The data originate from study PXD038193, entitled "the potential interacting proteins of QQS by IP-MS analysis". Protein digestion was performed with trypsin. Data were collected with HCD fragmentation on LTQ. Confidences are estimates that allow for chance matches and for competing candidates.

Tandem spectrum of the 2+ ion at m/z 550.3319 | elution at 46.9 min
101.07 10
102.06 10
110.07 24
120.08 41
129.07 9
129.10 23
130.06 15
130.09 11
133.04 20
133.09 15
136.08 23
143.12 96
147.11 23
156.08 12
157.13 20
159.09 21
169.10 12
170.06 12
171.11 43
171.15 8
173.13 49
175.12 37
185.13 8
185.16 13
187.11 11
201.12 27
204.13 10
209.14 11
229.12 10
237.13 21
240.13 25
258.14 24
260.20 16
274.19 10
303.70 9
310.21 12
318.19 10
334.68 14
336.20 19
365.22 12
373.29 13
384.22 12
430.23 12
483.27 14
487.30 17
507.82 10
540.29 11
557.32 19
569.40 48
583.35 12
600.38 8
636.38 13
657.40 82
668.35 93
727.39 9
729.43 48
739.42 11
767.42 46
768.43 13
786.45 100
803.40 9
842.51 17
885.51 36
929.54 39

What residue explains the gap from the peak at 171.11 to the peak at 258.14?
The two peaks differ by 87.03; this matches serine (S), residue mass 87.03.

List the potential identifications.
  GLSLC[Carbamidomethyl]PVLLK [99%]

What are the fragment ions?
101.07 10 ?
102.06 10 ?
110.07 24 ?
120.08 41 ?
129.07 9 ?
129.10 23 y1-H2O
130.06 15 ?
130.09 11 y1-NH3
133.04 20 imm C(cam)
133.09 15 ?
136.08 23 ?
143.12 96 a2
147.11 23 y1
156.08 12 ?
157.13 20 ?
159.09 21 ?
169.10 12 ?
170.06 12 ?
171.11 43 b2
171.15 8 ?
173.13 49 ?
175.12 37 ?
185.13 8 ?
185.16 13 ?
187.11 11 ?
201.12 27 ?
204.13 10 ?
209.14 11 ?
229.12 10 ?
237.13 21 ?
240.13 25 b3-H2O
258.14 24 b3
260.20 16 y2
274.19 10 ?
303.70 9 ?
310.21 12 int PVL
318.19 10 ?
334.68 14 ?
336.20 19 ?
365.22 12 y6++
373.29 13 y3
384.22 12 ?
430.23 12 ?
483.27 14 ?
487.30 17 ?
507.82 10 ?
540.29 11 ?
557.32 19 ?
569.40 48 y5
583.35 12 ?
600.38 8 ?
636.38 13 ?
657.40 82 ?
668.35 93 ?
727.39 9 ?
729.43 48 y6
739.42 11 ?
767.42 46 ?
768.43 13 ?
786.45 100 ?
803.40 9 ?
842.51 17 y7
885.51 36 ?
929.54 39 y8
Probably co-isolated: HVVFGQVVEGLNVVR, charge 3, m/z 551.31; its peaks: y1 = 175.12; b2 = 237.13; y2 = 274.19; b3 = 336.20; b4 = 483.27; y4 = 487.30; b5 = 540.29; y5 = 600.38; y6 = 657.40; b6 = 668.35; b7 = 767.42; y7 = 786.45; y8 = 885.51